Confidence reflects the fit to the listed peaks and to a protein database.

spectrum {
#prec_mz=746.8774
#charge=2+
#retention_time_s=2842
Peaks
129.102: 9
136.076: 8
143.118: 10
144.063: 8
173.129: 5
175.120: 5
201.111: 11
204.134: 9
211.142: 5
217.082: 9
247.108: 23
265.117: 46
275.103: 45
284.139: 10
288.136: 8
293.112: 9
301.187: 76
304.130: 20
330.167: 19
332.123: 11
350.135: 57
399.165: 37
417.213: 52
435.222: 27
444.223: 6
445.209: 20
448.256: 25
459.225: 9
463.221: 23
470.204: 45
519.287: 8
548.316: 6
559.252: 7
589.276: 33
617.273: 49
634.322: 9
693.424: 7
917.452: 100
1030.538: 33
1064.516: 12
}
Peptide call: Q[Deamidated]YGIIPWN[Deamidated]AFPGK
Estimated probability: 0.99
Mods: deamidation on Q1 and deamidation on N8
Molecular formula: C73H101N15O19
Calculated monoisotopic mass: 1491.7398 Da
Error: +0.3 ppm
Cleavages seen: 9 of 12
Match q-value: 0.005
Protein: Neuronal membrane glycoprotein M6-b (GPM6B, Q13491)
Residues: 191-203
Organism: Homo sapiens
Explained peaks: {"y2 +GK": 204.13, "y3 +P": 301.19, "y4 +F": 448.26, "y5 +A": 519.29, "y6 +N[Deamidated]": 634.32, "y8 +PW": 917.45, "y8++": 459.23, "y9 +I": 1030.54, "b2 +Q[Deamidated]Y": 293.11, "b3 +G": 350.14, "b4 +I": 463.22, "y1-H2O": 129.10, "b2-H2O": 275.10, "b3-H2O": 332.12, "b4-H2O": 445.21, "a2": 265.12, "a4": 435.22, "int(PW)": 284.14, "int(PWN[Deamidated])": 399.17, "int(PWN[Deamidated]A)": 470.20, "int(PWN[Deamidated]AF)": 617.27, "imm. Y": 136.08}

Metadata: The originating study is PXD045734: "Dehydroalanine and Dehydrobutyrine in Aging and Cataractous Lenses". Taxonomy: Homo sapiens. Experimental condition: material: lens fiber cells; extract: urea-insoluble fraction. Protease for the digest: trypsin. The mass spectrometer used was Q Exactive, with HCD as the fragmentation method.